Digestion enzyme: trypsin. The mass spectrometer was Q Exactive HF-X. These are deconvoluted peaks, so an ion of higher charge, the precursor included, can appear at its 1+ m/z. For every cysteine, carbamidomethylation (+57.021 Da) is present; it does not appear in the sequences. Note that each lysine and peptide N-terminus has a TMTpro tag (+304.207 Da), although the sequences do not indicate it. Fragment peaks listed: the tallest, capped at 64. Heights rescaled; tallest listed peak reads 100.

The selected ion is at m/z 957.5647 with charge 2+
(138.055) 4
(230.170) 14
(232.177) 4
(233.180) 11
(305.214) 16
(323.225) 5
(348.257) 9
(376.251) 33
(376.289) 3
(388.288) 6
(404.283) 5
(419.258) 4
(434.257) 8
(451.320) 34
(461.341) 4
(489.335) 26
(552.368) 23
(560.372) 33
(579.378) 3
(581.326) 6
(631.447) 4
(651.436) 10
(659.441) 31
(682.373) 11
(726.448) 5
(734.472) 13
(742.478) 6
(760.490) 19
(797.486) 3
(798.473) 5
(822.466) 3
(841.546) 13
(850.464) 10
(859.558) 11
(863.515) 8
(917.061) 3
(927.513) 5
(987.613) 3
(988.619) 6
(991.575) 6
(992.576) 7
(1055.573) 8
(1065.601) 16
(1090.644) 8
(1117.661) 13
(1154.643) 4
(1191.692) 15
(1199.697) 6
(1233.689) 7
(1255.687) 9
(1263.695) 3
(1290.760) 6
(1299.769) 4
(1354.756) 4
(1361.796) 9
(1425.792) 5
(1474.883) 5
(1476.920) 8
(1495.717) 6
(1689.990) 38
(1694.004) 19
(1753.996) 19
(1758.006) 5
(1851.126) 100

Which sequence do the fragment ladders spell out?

Precursor neutral mass is 1913.115 Da (m/z 957.5647, charge state 2+).

y series, C-terminal end first, starting from the mass of water plus a proton (19.018):
y1 451.320: +432.302 = K(+304.21)
y2 552.368: +101.048 = T
y3 651.436: +99.068 = V
y4 798.473: +147.037 = M(+15.99)
y5 927.513: +129.040 = E
y6 1055.573: +128.060 = Q
y7 1154.643: +99.070 = V
y8 1255.687: +101.044 = T
y9 1354.756: +99.069 = V
y10 1425.792: +71.036 = A
Remainder from the last y ion to MH+: 488.33 = possibly A + L/I, after taking off the terminal +304.21 (order not shown)

b ions read from the N-terminal end; the starting point is a proton (1.007):
b1 376.251: +375.244 = A with the terminal +304.21
b2 489.335: +113.084 = L/I
b3 560.372: +71.037 = A
b4 659.441: +99.069 = V
b5 760.490: +101.049 = T
b6 859.558: +99.068 = V
b7 987.613: +128.055 = Q
b9 1263.695: +276.082 = possibly E + M(+15.99) (order not shown)
Going from the last b ion to the whole peptide (MH+ minus water): 632.42 = residues left unassigned

Spectrum assigned to AIAVTVQEM(ox)VTK (calc. 1913.115 Da). The mass differences alone cannot distinguish L from I.

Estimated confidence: 99%
Peak annotations: cleaved tag (305.214); a1 (348.257); b1 (376.251); y1 (451.320); a2 (461.341); b2 (489.335); y2 (552.368); b3 (560.372); a4 (631.447); y3 (651.436); b4 (659.441); y4-CH4SO (734.472); b5-H2O (742.478); b5 (760.490); y4 (798.473); b6-H2O (841.546); b6 (859.558); y5-CH4SO (863.515); y5 (927.513); b7 (987.613); y6-CH4SO (991.575); y6-CH4SO isotope (992.576); y6 (1055.573); y7-CH4SO (1090.644); y7 (1154.643); y8-CH4SO (1191.692); b9-CH4SO (1199.697); y8 (1255.687); b9 (1263.695); y9-CH4SO (1290.760); y9 (1354.756); y10-CH4SO (1361.796); y10 (1425.792); y11-CH4SO (1474.883)